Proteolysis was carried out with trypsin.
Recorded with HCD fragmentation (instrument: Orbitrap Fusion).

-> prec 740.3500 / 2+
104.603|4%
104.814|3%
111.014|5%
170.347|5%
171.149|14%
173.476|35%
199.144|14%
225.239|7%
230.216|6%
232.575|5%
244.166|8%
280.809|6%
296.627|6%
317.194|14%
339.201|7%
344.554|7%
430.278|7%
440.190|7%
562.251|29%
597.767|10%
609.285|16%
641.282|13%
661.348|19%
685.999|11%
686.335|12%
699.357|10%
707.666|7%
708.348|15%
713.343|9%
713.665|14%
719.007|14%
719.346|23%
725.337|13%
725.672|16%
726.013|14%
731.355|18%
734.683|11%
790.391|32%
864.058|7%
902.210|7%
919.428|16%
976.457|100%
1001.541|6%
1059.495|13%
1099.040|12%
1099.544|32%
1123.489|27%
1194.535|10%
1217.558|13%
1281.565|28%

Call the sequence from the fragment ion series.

The precursor appears at m/z 740.3500 with charge 2+; its neutral mass is 1478.685 Da.

Beginning at water plus a proton (19.018), read the y ions from the C-terminus:
y? 317.194: +298.176 = a gap of unknown composition
y? 430.278: +113.084 = L/I
y? 661.348: +231.070 = perhaps A + C(+57.02) (order unknown)
y? 790.391: +129.043 = E
y? 919.428: +129.037 = E
y? 976.457: +57.029 = G
y? 1123.489: +147.032 = M(+15.99)
y? 1194.535: +71.046 = A
y? 1281.565: +87.030 = S
Step from the final y ion to the whole peptide (MH+): 198.13 = a mass that would fit V + V

That gives <gap 198.13>SAM(ox)GEE<gap 231.070>L<gap 298.176>; these steps do not settle the rest. L = Leu or Ile.

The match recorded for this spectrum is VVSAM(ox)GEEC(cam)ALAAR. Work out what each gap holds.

198.13 = VV (calculated 198.137)
231.070 = C(cam)A (calculated 231.068)
298.176 = AAR (calculated 298.175)
Calculated mass 1478.686 Da; observed 1478.685 Da.

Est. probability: 99%
Identified fragments: a2 (171.149); b2 (199.144); y3 (317.194); b4-H2O (339.201); y4 (430.278); y10++ (562.251); y11++ (597.767); y12-CH4SO++ (609.285); y12++ (641.282); y6 (661.348); prec-H2O++ (731.355); y7 (790.391); y8 (919.428); y9 (976.457); y10-CH4SO (1059.495); y10 (1123.489); y11 (1194.535); y12-CH4SO (1217.558); y12 (1281.565)